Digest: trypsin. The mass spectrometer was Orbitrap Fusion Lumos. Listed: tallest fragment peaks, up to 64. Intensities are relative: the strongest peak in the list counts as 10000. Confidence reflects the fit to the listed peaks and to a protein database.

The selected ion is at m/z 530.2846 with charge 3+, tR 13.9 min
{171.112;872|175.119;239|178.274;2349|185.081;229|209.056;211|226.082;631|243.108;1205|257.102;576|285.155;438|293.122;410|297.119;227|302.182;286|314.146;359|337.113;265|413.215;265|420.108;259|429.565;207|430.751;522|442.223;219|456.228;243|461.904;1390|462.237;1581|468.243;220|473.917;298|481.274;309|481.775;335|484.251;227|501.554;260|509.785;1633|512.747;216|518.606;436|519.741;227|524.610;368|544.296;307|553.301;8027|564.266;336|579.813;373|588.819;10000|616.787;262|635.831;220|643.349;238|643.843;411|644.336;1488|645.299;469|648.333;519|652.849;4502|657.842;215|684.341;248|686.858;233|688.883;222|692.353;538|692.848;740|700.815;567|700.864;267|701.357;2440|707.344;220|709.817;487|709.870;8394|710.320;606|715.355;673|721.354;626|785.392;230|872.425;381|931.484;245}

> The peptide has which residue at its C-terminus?
Arginine, R.

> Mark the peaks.
mz,ion
175.119,y1 +R
430.751,y7++
481.274,y8++ +T
509.785,y9++ +G
553.301,y10++ +S
588.819,y11++ +A
652.849,y12++ +Q
709.870,y13++ +N
171.112,b2 +GL
285.155,b3 +N
413.215,b4 +Q
484.251,b5 +A
643.349,y5-NH3
544.296,y10-H2O++
579.813,y11-H2O++
643.843,y12-H2O++
644.336,y12-NH3++
700.864,y13-H2O++
701.357,y13-NH3++
524.610,parent-NH3+++
243.108,int(NQ)
314.146,int(NQA)
481.775,y8++ M+1

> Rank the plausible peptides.
GLNQASGTSLSEIRR, 99%

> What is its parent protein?
Minichromosome maintenance protein 5 (MCM5, P29496), residues 699 to 713.